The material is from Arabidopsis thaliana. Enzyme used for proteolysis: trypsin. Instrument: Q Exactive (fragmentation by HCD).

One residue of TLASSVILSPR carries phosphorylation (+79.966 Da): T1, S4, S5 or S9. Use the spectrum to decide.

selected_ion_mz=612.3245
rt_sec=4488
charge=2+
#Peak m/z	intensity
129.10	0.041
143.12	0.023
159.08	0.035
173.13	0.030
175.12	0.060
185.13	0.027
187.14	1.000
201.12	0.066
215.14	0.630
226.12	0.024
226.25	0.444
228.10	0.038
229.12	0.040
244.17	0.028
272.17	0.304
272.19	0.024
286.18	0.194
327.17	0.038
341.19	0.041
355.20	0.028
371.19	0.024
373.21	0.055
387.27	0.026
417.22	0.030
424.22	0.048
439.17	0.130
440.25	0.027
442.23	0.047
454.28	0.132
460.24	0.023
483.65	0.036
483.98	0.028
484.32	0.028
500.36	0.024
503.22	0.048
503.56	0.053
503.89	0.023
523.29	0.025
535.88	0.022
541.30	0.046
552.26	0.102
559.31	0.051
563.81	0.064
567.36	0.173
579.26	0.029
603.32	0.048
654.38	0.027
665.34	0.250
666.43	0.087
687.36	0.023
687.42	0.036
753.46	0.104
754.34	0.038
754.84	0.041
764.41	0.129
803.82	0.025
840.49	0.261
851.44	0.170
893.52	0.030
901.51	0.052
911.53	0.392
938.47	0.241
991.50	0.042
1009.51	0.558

Site = S9; peptide = TLASSVILS[Phospho]PR. Supporting ion data: y3+ at 439.17, y5+ at 665.34 and y6+ at 764.41. Fit: S9, not S5. Looking at y3+ at 439.17, y5+ at 665.34 and y7+ at 851.44, the match is with S9, not with S4. The ion evidence from b2+ at 215.14, y5+ at 665.34 and y9+ at 1009.51 matches a modified S9 and not a modification on T1.

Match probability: 0.99
Fragment annotation: 159.08: internal-AS | 175.12: y1+ | 185.13: internal-LA | 187.14: a2+ | 215.14: b2+ | 272.17: y2+ | 286.18: b3+ | 341.19: y3-H3PO4+ | 355.20: b4-H2O+ | 373.21: b4+ | 417.22: y7-H2O++ | 439.17: y3+ | 442.23: b5-H2O+ | 454.28: y4-H3PO4+ | 460.24: b5+ | 541.30: b6-H2O+ | 552.26: y4+ | 559.31: b6+ | 567.36: y5-H3PO4+ | 603.32: parent-H2O++ | 654.38: b7-H2O+ | 665.34: y5+ | 666.43: y6-H3PO4+ | 753.46: y7-H3PO4+ | 764.41: y6+ | 840.49: y8-H3PO4+ | 851.44: y7+ | 911.53: y9-H3PO4+ | 938.47: y8+ | 991.50: y9-H2O+ | 1009.51: y9+